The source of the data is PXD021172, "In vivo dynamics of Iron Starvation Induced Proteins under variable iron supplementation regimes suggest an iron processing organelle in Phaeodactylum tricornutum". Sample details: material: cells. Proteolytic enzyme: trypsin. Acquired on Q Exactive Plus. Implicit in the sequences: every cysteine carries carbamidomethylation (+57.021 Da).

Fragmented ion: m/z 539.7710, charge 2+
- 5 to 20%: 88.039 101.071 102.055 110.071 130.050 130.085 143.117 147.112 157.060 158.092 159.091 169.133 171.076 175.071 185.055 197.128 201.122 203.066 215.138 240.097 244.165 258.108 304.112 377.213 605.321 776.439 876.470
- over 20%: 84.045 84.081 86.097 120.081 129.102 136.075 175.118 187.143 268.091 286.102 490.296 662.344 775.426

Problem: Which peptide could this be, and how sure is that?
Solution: {"DSTLGDLTTR": 0.99}

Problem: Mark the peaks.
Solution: 175.118 is y1, 377.213 is y3, 490.296 is y4, 605.321 is y5, 662.344 is y6, 775.426 is y7, 876.470 is y8, 203.066 is b2, 304.112 is b3, 158.092 is y1-NH3, 185.055 is b2-H2O, 286.102 is b3-H2O, 88.039 is a1, 175.071 is a2, 187.143 is int(TL-CO), 197.128 is int(TL-H2O), 215.138 is int(TL), 86.097 is imm. L/I

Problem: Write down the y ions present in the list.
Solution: y1, y3, y4, y5, y6, y7 and y8.

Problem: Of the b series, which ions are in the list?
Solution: b2 and b3.

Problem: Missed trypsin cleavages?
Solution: Zero.